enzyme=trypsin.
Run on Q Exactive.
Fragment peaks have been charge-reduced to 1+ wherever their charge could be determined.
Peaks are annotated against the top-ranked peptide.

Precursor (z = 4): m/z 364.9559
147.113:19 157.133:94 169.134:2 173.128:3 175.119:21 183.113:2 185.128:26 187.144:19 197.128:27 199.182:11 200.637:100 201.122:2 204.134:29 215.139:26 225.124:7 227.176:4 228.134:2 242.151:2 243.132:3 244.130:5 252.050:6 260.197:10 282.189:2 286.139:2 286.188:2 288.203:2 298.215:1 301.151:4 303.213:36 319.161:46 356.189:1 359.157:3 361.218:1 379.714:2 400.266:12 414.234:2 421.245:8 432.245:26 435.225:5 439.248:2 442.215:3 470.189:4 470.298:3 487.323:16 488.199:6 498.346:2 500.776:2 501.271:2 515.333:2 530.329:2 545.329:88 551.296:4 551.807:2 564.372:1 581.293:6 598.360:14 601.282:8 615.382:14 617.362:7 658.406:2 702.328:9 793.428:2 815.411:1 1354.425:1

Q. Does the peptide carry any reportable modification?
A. No, there is none to report.

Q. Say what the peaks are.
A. 175.119 [y1] | 303.213 [y2] | 400.266 [y3] | 200.637 [y3 2+] | 379.714 [y6 2+] | 500.776 [y8 2+] | 551.296 [y9 2+] | 243.132 [b2] | 286.188 [y2-NH3] | 435.225 [y7-H2O 2+] | 225.124 [b2-H2O] | 439.248 [b4-H2O] | 215.139 [a2] | 359.157 [int. DKD] | 488.199 [int. EDKD]

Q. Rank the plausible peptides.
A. ELLTLEDKDPKR - 99%